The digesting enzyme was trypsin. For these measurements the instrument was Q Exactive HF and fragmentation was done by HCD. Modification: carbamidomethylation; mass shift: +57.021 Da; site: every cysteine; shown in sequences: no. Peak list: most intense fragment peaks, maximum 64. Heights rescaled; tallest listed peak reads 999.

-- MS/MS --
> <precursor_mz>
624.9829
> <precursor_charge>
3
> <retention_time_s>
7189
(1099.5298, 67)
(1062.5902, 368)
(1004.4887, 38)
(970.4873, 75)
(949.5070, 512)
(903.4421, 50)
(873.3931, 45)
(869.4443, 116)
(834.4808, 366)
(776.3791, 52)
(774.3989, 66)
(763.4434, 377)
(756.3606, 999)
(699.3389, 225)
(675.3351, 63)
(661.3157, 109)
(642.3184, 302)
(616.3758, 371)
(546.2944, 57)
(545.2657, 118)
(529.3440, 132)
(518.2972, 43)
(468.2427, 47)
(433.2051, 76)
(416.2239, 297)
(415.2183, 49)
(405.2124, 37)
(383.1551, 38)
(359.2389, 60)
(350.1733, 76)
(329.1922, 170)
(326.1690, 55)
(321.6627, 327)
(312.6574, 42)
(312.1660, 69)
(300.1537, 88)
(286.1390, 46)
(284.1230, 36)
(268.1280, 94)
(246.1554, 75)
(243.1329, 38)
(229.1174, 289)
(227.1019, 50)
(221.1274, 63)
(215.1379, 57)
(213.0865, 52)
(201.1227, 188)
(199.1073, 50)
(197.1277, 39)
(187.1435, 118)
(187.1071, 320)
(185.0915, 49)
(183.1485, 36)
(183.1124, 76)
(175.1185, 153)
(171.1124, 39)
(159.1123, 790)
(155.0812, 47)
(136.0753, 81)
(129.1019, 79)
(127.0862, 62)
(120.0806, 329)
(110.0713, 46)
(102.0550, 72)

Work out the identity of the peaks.
175.1185 y1 +R | 329.1922 y3 +PG | 416.2239 y4 +S | 545.2657 y5 +E | 642.3184 y6 +P | 321.6627 y6++ | 699.3389 y7 +G | 350.1733 y7++ | 756.3606 y8 +G | 869.4443 y9 +L | 970.4873 y10 +T | 1099.5298 y11 +E | 229.1174 b2 +ID | 326.1690 b3 +P | 661.3157 b6 +STF | 774.3989 b7 +L | 903.4421 b8 +E | 1004.4887 b9 +T | 312.1660 y3-NH3 | 312.6574 y6-H2O++ | 201.1227 a2 | 127.0862 int(GP-CO) | 155.0812 int(GP) | 171.1124 int(LG) | 185.0915 int(PS) | 187.1435 int(TL-CO) | 197.1277 int(TL-H2O) | 199.1073 int(PE-CO) | 213.0865 int(DP) | 215.1379 int(TL) | 227.1019 int(PE) | 243.1329 int(LE) | 268.1280 int(PST-H2O) | 284.1230 int(GPE) | 286.1390 int(PST) | 433.2051 int(PSTF) | 675.3351 int(PSTFLE) | 102.0550 imm. E | 120.0806 imm. F

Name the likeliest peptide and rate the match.
IDPSTFLETLGGPESPGR [confident]